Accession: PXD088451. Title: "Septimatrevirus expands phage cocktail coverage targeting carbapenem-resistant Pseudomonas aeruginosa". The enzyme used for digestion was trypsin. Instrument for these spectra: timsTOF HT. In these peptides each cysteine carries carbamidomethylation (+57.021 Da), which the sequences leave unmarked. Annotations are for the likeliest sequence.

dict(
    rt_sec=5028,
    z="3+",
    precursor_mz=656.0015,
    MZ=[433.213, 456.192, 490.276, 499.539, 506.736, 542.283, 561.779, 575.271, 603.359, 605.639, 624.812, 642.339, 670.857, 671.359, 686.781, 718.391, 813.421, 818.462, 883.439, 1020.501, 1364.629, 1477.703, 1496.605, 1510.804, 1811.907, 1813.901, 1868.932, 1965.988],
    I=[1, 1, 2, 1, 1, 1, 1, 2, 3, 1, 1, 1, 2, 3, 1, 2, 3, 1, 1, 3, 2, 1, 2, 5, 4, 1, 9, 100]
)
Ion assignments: y4 = 490.276, y5 = 603.359, y6 = 718.391, y9 2+ = 542.283, y11 2+ = 642.339, y12 2+ = 670.857, y14 = 1510.804, y15 2+ = 813.421, y16 = 1811.907, y17 = 1868.932, b4 = 456.192, b9 = 883.439, b10 = 1020.501, b11 2+ = 575.271, b12 2+ = 624.812, precursor = 1965.988
Match: PGWDGLGSIHEVDLPAFR (secure, 99%)
Modifications: none; Monoisotopic mass: 1964.9745 Da; Error: +4.2 ppm; Intensity explained: 89%; Stretches of unproven order: G5-L6, S8-I9, P15-R18